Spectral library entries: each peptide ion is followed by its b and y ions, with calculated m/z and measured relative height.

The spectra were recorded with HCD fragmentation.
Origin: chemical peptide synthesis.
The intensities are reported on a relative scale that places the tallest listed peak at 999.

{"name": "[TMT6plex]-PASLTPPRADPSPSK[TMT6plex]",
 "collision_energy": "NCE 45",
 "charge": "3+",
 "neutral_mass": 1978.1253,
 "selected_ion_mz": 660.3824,
 "mz": [280.684,327.223,376.276,398.260,463.308,485.292,525.319,560.361,560.837,598.376,618.351,640.862,647.393,691.385,699.424,744.445,791.444,859.472,930.509,1183.663,1235.695,1280.716,1381.764,1652.917],
 "int": [60,30,519,270,230,599,90,999,30,480,430,70,330,20,539,919,20,40,40,20,40,60,20,20],
 "label": ["y3(2+)","b1","y1","b2","y2","b3","b8(2+)","y3","b9(2+)","b4","b10(2+)","y10(2+)","y4","y11(2+)","b5","y5","y13(2+)","y6","y7","y9","b10","y10","y11","y14"]}

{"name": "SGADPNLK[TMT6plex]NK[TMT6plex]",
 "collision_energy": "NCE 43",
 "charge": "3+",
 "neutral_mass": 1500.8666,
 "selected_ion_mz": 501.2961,
 "mz": [145.061,216.098,331.125,376.276,424.292,480.834,490.319,537.855,586.382,643.895,847.577],
 "int": [639,290,120,270,440,380,370,519,999,40,40],
 "label": ["b2","b3","b4","y1","y3(2+)","y4(2+)","y2","y5(2+)","y6(2+)","y7(2+)","y3"]}

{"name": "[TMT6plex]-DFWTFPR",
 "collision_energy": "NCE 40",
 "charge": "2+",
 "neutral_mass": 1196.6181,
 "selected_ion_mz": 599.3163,
 "mz": [175.119,272.172,345.197,419.240,492.266,520.288,678.345,706.367,779.393,853.436,926.461],
 "int": [999,240,519,120,310,100,420,100,430,589,130],
 "label": ["y1","y2","b1","y3","b2","y4","b3","y5","b4","y6","b5"]}

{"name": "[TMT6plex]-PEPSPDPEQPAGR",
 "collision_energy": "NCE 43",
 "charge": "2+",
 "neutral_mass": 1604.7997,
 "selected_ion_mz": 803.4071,
 "mz": [175.119,232.140,303.178,327.223,400.230,456.266,528.289,553.318,640.350,657.331,754.384,852.430,1053.496,1078.525,1150.549],
 "int": [410,70,20,30,300,410,180,50,130,30,999,230,10,20,30],
 "label": ["y1","y2","y3","b1","y4","b2","y5","b3","b4","y6","y7","b6","y10","b8","y11"]}

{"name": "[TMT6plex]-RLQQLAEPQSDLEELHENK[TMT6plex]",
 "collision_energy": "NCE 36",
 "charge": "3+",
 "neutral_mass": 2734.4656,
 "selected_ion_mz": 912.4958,
 "mz": [376.276,378.240,378.714,386.271,434.782,435.256,470.301,490.319,499.777,534.822,583.348,619.361,620.840,627.414,647.377,690.893,721.870,748.407,756.420,785.899,804.949,834.426,868.557,869.470,933.992,939.594,990.534,998.547,1059.063,1068.636,1123.584,1127.589,1180.606,1240.673,1442.732,1495.807,1667.844,1866.976,1867.923],
 "int": [420,50,639,120,100,140,190,699,80,460,130,999,140,60,170,50,80,949,959,40,220,240,110,689,629,200,200,240,50,779,80,200,50,140,60,180,140,70,50],
 "label": ["y1","b4(2+)","y4(2+)","b1","b5(2+)","y5(2+)","b6(2+)","y2","y6(2+)","b7(2+)","b8(2+)","y3","y8(2+)","b3","b9(2+)","b10(2+)","y10(2+)","b11(2+)","y4","y11(2+)","b12(2+)","y12(2+)","b5","b13(2+)","b14(2+)","b6","b15(2+)","y6","b16(2+)","b7","b17(2+)","y7","b18(2+)","y8","y10","b11","y12","b14","y14"]}

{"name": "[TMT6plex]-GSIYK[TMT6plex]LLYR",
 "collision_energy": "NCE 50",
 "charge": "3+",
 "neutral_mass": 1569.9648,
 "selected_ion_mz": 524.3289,
 "mz": [175.119,287.192,338.182,374.224,451.266,487.308,504.318,542.839,560.860,564.350,650.371,921.608,1084.672],
 "int": [999,190,180,689,120,769,739,20,60,130,440,20,30],
 "label": ["y1","b1","y2","b2","y3","b3","b5(2+)","y6(2+)","b6(2+)","y4","b4","y5","y6"]}

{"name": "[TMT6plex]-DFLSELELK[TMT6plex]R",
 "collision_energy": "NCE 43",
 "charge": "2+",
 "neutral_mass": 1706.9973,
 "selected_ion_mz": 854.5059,
 "mz": [175.119,345.197,492.266,532.377,605.350,645.461,692.382,774.503,821.424,887.588,934.508,1016.630,1063.551,1103.662,1176.635,1216.746,1363.815],
 "int": [370,999,360,50,200,100,160,20,240,60,100,10,90,50,20,20,50],
 "label": ["y1","b1","b2","y2","b3","y3","b4","y4","b5","y5","b6","y6","b7","y7","b8","y8","y9"]}

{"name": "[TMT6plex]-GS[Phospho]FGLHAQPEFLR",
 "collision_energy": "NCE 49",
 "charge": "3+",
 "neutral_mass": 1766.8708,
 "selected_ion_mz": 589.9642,
 "mz": [175.119,287.192,288.203,331.187,435.271,454.190,454.715,564.314,601.258,658.280,661.367,771.364,789.425,860.462,997.521],
 "int": [999,380,170,20,380,120,70,100,20,290,519,140,90,260,30],
 "label": ["y1","b1","y2","y5(2+)","y3","b2","b6(2+)","y4","b3","b4","y5","b5","y6","y7","y8"]}

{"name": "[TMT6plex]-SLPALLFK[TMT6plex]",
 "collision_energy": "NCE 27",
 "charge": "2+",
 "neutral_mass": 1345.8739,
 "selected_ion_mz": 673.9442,
 "mz": [317.202,376.276,430.286,515.847,523.344,598.376,636.428,711.460,749.512,824.544,917.602,971.613,1030.686],
 "int": [260,200,929,60,240,60,170,170,60,200,999,90,110],
 "label": ["b1","y1","b2","y7(2+)","y2","b4","y3","b5","y4","b6","y6","b7","y7"]}

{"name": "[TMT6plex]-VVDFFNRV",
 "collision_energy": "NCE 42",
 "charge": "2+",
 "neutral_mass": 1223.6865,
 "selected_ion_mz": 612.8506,
 "mz": [118.086,268.153,274.187,329.239,388.230,428.307,535.299,543.334,554.311,682.367,690.402,797.394,837.471,896.462,951.514],
 "int": [10,10,70,420,50,160,40,999,40,420,360,130,90,110,70],
 "label": ["y1","y4(2+)","y2","b1","y3","b2","y4","b3","b7(2+)","y5","b4","y6","b5","y7","b6"]}

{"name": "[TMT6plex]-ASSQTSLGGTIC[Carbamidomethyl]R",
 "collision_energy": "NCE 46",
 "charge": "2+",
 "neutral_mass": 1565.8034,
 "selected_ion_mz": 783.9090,
 "mz": [175.119,301.207,335.150,388.239,448.234,475.271,549.281,603.330,606.303,663.324,704.378,776.408,791.410,863.440,904.494,961.515,964.488,1018.537,1092.547,1119.584,1179.579,1266.611],
 "int": [999,797,272,545,141,474,71,696,101,242,434,111,535,161,101,131,111,141,61,40,50,71],
 "label": ["y1","b1","y2","b2","y3","b3","y4","b4","y5","y6","b5","y7","b6","y8","b7","b8","y9","b9","y10","b10","y11","y12"]}

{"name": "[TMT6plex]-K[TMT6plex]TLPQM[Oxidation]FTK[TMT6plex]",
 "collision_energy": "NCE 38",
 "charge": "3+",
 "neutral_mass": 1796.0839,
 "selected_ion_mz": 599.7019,
 "mz": [294.218,344.742,376.276,401.284,449.810,477.323,498.773,513.839,587.357,624.392,660.891,688.476,771.427,801.560,899.486,996.539,1026.671],
 "int": [80,460,270,999,70,280,100,500,60,290,20,130,60,180,20,70,20],
 "label": ["b1(2+)","b2(2+)","y1","b3(2+)","b4(2+)","y2","y6(2+)","b5(2+)","b6(2+)","y3","b7(2+)","b2","y4","b3","y5","y6","b5"]}